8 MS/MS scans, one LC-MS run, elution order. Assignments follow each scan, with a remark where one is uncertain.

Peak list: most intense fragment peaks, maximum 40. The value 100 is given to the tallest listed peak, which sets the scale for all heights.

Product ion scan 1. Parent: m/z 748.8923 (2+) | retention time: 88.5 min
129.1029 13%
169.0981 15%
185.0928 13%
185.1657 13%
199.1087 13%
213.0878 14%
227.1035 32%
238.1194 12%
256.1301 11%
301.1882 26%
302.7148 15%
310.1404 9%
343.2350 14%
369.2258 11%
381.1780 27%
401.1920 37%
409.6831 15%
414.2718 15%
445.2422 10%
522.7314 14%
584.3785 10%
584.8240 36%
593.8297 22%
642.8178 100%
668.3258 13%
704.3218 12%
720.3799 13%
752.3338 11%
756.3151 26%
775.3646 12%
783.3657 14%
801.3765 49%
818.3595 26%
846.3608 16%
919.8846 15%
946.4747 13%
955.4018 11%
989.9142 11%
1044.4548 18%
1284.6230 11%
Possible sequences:
1. LVPSSS(ph)YVAVAPVK | tentative
2. LVPSS(ph)SYVAVAPVK | speculative
3. LVPS(ph)SSYVAVAPVK | speculative
The doubt is over which residue is modified.
Assigned peaks (best match): 129.1029: y1-H2O | 185.1657: a2 | 343.2350: y3 | 414.2718: y4 | 584.3785: y6 | 593.8297: y12-H3PO4²⁺ | 642.8178: y12²⁺ | 1284.6230: y12

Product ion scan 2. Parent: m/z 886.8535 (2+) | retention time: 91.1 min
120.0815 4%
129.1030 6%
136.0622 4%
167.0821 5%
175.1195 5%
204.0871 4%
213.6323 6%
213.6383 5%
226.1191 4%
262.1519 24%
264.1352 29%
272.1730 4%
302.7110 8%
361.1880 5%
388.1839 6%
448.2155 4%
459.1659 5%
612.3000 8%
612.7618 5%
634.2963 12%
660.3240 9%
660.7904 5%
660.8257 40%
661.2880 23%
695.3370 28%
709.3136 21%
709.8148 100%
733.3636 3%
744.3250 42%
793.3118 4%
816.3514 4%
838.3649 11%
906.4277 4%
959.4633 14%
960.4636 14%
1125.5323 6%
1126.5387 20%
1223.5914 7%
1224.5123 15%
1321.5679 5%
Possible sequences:
1. STS(ph)PPPS(ph)PEVWADSR | tentative
2. S(ph)TSPPPS(ph)PEVWADSR | tentative
3. ST(ph)SPPPS(ph)PEVWADSR | speculative
The doubt is over which residue is modified.
Assigned peaks (best match): 175.1195: y1 | 262.1519: y2 | 448.2155: y4 | 634.2963: y5 | 660.3240: y12-H3PO4²⁺ | 660.7904: y11²⁺ | 709.3136: y12²⁺ | 733.3636: y6 | 959.4633: y8 | 960.4636: y8 13C | 1125.5323: y10-H3PO4

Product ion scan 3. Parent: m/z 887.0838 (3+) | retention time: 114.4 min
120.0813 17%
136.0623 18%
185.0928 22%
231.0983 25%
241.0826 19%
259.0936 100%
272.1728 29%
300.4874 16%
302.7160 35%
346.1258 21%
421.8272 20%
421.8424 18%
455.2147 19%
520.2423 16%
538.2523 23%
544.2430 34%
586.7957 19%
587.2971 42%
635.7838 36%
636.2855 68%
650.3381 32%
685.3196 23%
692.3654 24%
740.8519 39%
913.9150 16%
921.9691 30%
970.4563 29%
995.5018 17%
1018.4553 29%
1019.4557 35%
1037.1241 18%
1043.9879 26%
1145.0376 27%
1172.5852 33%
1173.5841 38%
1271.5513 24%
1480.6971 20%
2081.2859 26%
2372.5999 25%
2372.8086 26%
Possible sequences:
1. EEITTFIDETPLPSPTAS(ph)PGHSPR | speculative
2. EEITTFIDETPLPS(ph)PTASPGHSPR | speculative
The doubt is over which residue is modified.
Assigned peaks (best match): 120.0813: immonium F | 231.0983: a2 | 241.0826: b2-H2O | 259.0936: b2 | 272.1728: y2 | 346.1258: int DET | 455.2147: b4-H2O | 586.7957: y12-H3PO4²⁺ | 635.7838: y12²⁺ | 650.3381: y6 | 740.8519: y14²⁺ | 1172.5852: y12-H3PO4 | 1173.5841: y12-H3PO4 13C | 1480.6971: y14

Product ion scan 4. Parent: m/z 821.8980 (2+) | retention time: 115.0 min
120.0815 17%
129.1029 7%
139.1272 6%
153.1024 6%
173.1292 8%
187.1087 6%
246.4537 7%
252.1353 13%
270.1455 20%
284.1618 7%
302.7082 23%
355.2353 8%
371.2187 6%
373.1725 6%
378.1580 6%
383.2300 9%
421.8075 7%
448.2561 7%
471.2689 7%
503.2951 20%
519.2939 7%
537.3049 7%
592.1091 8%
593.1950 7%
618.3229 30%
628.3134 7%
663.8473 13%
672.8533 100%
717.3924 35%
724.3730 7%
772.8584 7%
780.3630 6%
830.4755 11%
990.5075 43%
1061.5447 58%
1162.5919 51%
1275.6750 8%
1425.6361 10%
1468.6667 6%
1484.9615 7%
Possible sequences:
1. VTS(ph)LTAC(cam)LVDQSLR | fair
2. VT(ph)SLTAC(cam)LVDQSLR | speculative
The doubt is over which residue is modified.
Assigned peaks (best match): 173.1292: a2 | 270.1455: b3-H3PO4 | 383.2300: b4-H3PO4 | 503.2951: y4 | 618.3229: y5 | 672.8533: y12-H3PO4²⁺ | 717.3924: y6 | 830.4755: y7 | 990.5075: y8 | 1061.5447: y9 | 1162.5919: y10 | 1275.6750: y11 | 1425.6361: y12-NH3 | 1468.6667: b13

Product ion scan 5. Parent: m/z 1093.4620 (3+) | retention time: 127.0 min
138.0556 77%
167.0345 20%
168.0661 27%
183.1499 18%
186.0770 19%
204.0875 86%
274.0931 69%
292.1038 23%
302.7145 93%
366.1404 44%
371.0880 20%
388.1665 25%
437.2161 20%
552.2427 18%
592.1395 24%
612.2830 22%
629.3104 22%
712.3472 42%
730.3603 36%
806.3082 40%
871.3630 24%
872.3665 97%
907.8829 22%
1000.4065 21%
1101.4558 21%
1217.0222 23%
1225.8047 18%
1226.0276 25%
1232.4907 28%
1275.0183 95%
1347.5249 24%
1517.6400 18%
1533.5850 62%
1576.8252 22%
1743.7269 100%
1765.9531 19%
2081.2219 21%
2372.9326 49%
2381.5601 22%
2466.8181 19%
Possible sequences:
1. QQMQLTPGSS(ph)PTQAPIGEDMTESTMDFDR | fair
2. QQMQLTPGS(ph)SPTQAPIGEDMTESTMDFDR | speculative
The doubt is over which residue is modified.
Assigned peaks (best match): 388.1665: b3 | 437.2161: y3 | 552.2427: y4 | 612.2830: b5-NH3 | 629.3104: b5 | 712.3472: b6-H2O | 730.3603: b6 | 871.3630: y7 | 872.3665: y15²⁺ | 907.8829: y16²⁺ | 1000.4065: y8 | 1101.4558: y9 | 1226.0276: y23-H3PO4²⁺ | 1232.4907: y10 | 1275.0183: y23²⁺ | 1347.5249: y11 | 1517.6400: b14-H2O | 1533.5850: y13 | 1743.7269: y15

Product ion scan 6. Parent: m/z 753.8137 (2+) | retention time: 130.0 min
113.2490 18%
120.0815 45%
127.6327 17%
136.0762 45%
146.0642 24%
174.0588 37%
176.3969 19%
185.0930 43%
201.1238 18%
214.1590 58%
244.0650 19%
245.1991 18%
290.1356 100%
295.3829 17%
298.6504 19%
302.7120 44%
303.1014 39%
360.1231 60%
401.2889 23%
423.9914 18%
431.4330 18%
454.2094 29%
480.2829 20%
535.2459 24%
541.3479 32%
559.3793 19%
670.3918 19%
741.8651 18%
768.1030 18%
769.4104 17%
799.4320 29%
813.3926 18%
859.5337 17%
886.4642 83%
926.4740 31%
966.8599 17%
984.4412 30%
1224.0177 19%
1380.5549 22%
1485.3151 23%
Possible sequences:
1. (ac)-MEGYSEEAS(ph)LLR | firm
Error: +1.3 ppm
Share of listed intensity explained: 35%
Assigned peaks: 136.0762: immonium Y | 146.0642: a1 | 174.0588: b1 | 303.1014: b2 | 360.1231: b3 | 401.2889: y3 | 541.3479: y5-H3PO4 | 670.3918: y6-H3PO4 | 799.4320: y7-H3PO4 | 886.4642: y8-H3PO4 | 984.4412: y8

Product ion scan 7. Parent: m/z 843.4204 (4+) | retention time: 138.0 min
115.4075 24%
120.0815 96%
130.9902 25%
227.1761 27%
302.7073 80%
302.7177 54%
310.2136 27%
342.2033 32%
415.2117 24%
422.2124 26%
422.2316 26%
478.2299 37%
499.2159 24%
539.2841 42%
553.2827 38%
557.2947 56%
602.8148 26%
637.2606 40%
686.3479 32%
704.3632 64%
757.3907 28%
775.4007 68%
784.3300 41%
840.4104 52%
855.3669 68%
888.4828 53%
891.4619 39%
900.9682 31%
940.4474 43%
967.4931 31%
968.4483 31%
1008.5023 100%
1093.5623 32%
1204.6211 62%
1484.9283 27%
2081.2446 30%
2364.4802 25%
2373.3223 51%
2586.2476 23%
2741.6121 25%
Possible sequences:
1. ILDPNTGEPAPVLSSPPPADVSTFLAFPS(ph)PEK | good
Error: +3.1 ppm
Share of listed intensity explained: 49%
Assigned peaks: 120.0815: immonium F | 227.1761: b2 | 310.2136: int PVL | 342.2033: b3 | 478.2299: int PPPAD | 499.2159: int PNTGE | 539.2841: y5-H3PO4 | 637.2606: y5 | 686.3479: y6-H3PO4 | 757.3907: y7-H3PO4 | 784.3300: y6 | 840.4104: b8 | 855.3669: y7 | 891.4619: y17-H3PO4²⁺ | 940.4474: y17²⁺ | 968.4483: y8 | 1008.5023: b10 | 1204.6211: b12

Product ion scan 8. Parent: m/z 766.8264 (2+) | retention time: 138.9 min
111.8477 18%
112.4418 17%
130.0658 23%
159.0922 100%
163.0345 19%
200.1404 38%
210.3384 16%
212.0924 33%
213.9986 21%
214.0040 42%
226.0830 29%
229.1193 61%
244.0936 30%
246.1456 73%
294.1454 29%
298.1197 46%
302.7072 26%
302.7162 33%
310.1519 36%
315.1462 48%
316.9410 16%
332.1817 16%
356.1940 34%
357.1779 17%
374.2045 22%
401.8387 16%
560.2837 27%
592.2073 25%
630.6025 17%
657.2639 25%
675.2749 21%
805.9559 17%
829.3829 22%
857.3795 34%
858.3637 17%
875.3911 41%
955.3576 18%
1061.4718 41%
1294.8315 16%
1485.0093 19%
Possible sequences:
1. ENFS(ph)GGTSLWQNI | tentative
2. ENFSGGTS(ph)LWQNI | speculative
3. ENFSGGT(ph)SLWQNI | speculative
The doubt is over which residue is modified.
Assigned peaks (best match): 159.0922: immonium W | 226.0830: b2-H2O | 229.1193: y2-NH3 | 244.0936: b2 | 246.1456: y2 | 315.1462: int WQ | 356.1940: y3-H2O | 357.1779: y3-NH3 | 374.2045: y3 | 560.2837: y4 | 675.2749: b7-H3PO4 | 875.3911: b9-H3PO4 | 955.3576: b9-H2O | 1061.4718: b10-H3PO4

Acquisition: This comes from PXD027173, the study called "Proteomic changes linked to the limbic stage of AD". The sample was taken from Homo sapiens. The sample: material: brain tissue, perirhinal cortex; clinical group: Alzheimer's disease (Braak stage III-IV); extract: Fe(III)-IMAC phosphopeptide enrichment. For digestion, trypsin was used. The spectra come from Q Exactive HF, and fragmentation was by HCD.